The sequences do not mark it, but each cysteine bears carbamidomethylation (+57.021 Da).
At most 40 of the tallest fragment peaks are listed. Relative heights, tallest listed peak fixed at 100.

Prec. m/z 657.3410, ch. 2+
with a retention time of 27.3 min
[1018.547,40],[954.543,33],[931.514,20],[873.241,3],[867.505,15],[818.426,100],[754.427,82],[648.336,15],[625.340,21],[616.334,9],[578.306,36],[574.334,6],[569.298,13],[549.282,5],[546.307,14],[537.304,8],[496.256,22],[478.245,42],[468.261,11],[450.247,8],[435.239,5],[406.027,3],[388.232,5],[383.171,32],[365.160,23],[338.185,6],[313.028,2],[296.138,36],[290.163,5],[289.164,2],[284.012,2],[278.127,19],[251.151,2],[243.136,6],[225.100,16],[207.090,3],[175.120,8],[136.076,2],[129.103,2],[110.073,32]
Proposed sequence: SAHSLPM[+15.9949]SVVNR
P(correct): 99%
Mods: oxidation on M7
Bonds covered: 8 of 11
From protein: Ferrochelatase, mitochondrial (FECH, P22830)
Organism: Homo sapiens
Observed mass: 1312.667 Da
Residues the ladder does not order: S1-A2, P6-M7, S8-V9
Peak annotations:
[1018.547,40] (y9),[954.543,33] (y9-CH4SO),[931.514,20] (y8),[873.241,3] (none),[867.505,15] (none),[818.426,100] (y7),[754.427,82] (y7-CH4SO),[648.336,15] (p-H2O++),[625.340,21] (p-CH4SO++),[616.334,9] (none),[578.306,36] (y10++),[574.334,6] (y5),[569.298,13] (y10-H2O++),[549.282,5] (none),[546.307,14] (y10-CH4SO++),[537.304,8] (none),[496.256,22] (b5),[478.245,42] (b5-H2O),[468.261,11] (a5),[450.247,8] (none),[435.239,5] (int(HSLP)),[406.027,3] (none),[388.232,5] (y3),[383.171,32] (b4),[365.160,23] (b4-H2O),[338.185,6] (int(HSL)),[313.028,2] (none),[296.138,36] (b3),[290.163,5] (none),[289.164,2] (y2),[284.012,2] (none),[278.127,19] (b3-H2O),[251.151,2] (none),[243.136,6] (none),[225.100,16] (int(HS)),[207.090,3] (int(HS-H2O)),[175.120,8] (y1),[136.076,2] (none),[129.103,2] (none),[110.073,32] (immonium H)

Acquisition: In terms of species, the sample is from Homo sapiens. Precursor fragmentation: HCD.